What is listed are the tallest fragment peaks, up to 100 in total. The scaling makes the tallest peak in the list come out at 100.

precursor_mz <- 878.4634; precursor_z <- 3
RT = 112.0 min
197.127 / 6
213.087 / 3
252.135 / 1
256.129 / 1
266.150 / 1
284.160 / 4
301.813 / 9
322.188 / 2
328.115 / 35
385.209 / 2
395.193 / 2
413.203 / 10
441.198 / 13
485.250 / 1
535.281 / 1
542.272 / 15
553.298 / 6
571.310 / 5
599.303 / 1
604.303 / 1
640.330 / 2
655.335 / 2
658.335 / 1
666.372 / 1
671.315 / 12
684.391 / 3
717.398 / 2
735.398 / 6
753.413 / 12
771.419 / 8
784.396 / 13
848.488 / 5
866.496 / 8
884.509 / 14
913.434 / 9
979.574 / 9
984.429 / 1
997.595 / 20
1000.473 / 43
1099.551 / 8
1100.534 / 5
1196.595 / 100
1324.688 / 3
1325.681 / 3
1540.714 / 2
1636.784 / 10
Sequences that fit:
  LPATSTLSLIPDDLPVSELEGYFR 99%
Modifications: none | Mass error: +1.8 ppm | Explained intensity: 90% | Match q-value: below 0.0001 | From protein: CNH domain-containing protein (SMACR_02300, A0A8S9A1D7) | Neutral mass: 2632.368 Da
Fragment matches:
| m/z | ion |
|---|---|
| 322.19 | y2 |
| 485.25 | y3 |
| 542.27 | y4 |
| 671.32 | y5 |
| 784.40 | y6 |
| 913.43 | y7 |
| 1000.47 | y8 |
| 1099.55 | y9 |
| 1196.60 | y10 |
| 655.34 | y11++ |
| 1636.78 | y14 |
| 571.31 | b6 |
| 684.39 | b7 |
| 771.42 | b8 |
| 884.51 | b9 |
| 997.60 | b10 |
| 1324.69 | b13 |
| 553.30 | b6-H2O |
| 666.37 | b7-H2O |
| 753.41 | b8-H2O |
| 866.50 | b9-H2O |
| 979.57 | b10-H2O |
| 197.13 | int. PV |
| 213.09 | int. PD |
| 266.15 | int. PVS-H2O |
| 284.16 | int. PVS |
| 328.12 | int. PDD |
| 413.20 | int. PVSE |
| 441.20 | int. IPDD |
| 1325.68 | b13 isotope |

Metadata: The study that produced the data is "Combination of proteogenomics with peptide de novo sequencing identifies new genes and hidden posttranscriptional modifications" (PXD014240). Taxon: Sordaria macrospora. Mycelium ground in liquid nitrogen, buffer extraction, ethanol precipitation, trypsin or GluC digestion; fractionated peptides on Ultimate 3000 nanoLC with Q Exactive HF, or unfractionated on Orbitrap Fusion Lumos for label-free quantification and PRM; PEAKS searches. Sample details: strain: R19027 (wild type); genotype: wild type; genome: PRJNA391581; material: mycelium; time: 7 days; medium: BMM liquid medium; method: trypsin digestion, pH 8. Cleavage enzyme: trypsin.